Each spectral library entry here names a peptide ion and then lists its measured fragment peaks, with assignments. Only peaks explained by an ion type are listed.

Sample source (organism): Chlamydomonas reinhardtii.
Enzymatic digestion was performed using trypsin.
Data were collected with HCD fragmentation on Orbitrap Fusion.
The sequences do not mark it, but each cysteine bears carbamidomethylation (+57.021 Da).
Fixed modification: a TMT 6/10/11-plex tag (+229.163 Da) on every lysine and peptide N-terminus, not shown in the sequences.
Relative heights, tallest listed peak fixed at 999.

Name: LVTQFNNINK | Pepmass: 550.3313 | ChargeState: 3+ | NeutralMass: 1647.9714
120.081; 359 [immonium F]
230.170; 455 [tag ion]
343.257; 145 [b1]
376.276; 471 [y1]
442.325; 263 [b2]
473.301; 76 [y2-NH3]
490.320; 999 [y2]
525.363; 115 [b3-H2O]
543.374; 237 [b3]
603.403; 192 [y3]
653.422; 83 [b4-H2O]
671.432; 602 [b4]
717.449; 132 [y4]
814.458; 45 [y5-NH3]
818.500; 167 [b5]
831.497; 47 [y5]
932.542; 181 [b6]
1029.550; 68 [b7-NH3]
1046.576; 134 [b7]
Est. probability: 0.99

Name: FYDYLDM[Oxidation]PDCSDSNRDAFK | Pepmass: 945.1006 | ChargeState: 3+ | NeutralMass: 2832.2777
120.080; 32 [immonium F]
136.076; 45 [immonium Y]
230.171; 183 [tag ion]
376.276; 142 [y1]
377.240; 42 [b1]
533.797; 133 [y7²⁺]
594.382; 64 [y3]
655.328; 184 [b3]
714.842; 153 [y10²⁺]
818.389; 57 [b4]
862.399; 172 [y13-CH4SO²⁺]
894.411; 55 [y13²⁺]
923.771; 999 [p-CH4SO³⁺]
931.476; 31 [b5]
939.435; 92 [p-NH3³⁺]
1046.502; 208 [b6]
1341.623; 37 [b9-CH4SO]
Est. probability: 0.99

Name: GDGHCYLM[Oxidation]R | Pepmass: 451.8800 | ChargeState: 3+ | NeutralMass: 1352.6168
110.071; 783 [immonium H]
112.087; 60 [immonium R-NH3]
133.043; 221 [immonium C(cam)]
136.076; 60 [immonium Y]
158.093; 130 [y1-NH3]
175.119; 348 [y1]
230.170; 272 [tag ion]
258.157; 74 [y2-CH4SO]
298.653; 188 [b4²⁺]
371.240; 204 [y3-CH4SO]
378.669; 192 [b5²⁺]
402.218; 448 [b2]
430.547; 174 [p-CH4SO³⁺]
431.244; 127 [a3]
435.240; 73 [y3]
437.189; 44 [CYL internal]
446.201; 84 [p-NH3³⁺]
459.241; 999 [b3]
534.304; 531 [y4-CH4SO]
568.305; 200 [a4]
596.301; 330 [b4]
598.299; 94 [y4]
677.314; 60 [p²⁺]
694.336; 820 [y5-CH4SO]
758.330; 114 [y5]
Est. probability: 0.99